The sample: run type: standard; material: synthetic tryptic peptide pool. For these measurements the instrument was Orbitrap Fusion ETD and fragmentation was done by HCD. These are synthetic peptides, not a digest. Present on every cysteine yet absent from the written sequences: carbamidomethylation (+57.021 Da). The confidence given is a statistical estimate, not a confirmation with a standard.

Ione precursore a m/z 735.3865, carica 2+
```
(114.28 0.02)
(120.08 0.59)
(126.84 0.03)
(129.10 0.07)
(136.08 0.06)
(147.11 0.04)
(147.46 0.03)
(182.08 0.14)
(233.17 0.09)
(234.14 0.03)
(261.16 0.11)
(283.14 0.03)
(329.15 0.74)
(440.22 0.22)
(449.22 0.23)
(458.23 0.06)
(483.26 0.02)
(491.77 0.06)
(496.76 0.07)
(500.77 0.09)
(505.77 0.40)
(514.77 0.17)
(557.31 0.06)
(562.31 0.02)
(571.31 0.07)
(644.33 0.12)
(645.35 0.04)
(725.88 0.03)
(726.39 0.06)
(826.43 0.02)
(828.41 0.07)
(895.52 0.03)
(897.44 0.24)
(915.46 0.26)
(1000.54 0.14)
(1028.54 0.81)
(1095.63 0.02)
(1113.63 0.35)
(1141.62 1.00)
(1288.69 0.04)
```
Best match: LRASESPSSLIFY [confident, 99%]
Mods: none
Matched intensity: 88%
Order taken from the database: L1-E5, P7-S8
Peak identities: 1141.62 (b11), 1028.54 (b10), 329.15 (y2), 120.08 (imm F), 505.77 (b10-H2O²⁺), 1113.63 (a11), 915.46 (b9), 897.44 (b9-H2O), 449.22 (b9-H2O²⁺), 514.77 (b10²⁺), 1000.54 (a10), 182.08 (y1), 644.33 (b6), 261.16 (int. IF), 233.17 (int. IF-CO), 571.31 (b11²⁺), 828.41 (b8), 557.31 (b5), 458.23 (b9²⁺), 726.39 (p-H2O²⁺), 136.08 (imm Y), 1288.69 (b12), 562.31 (b11-H2O²⁺), 826.43 (y7)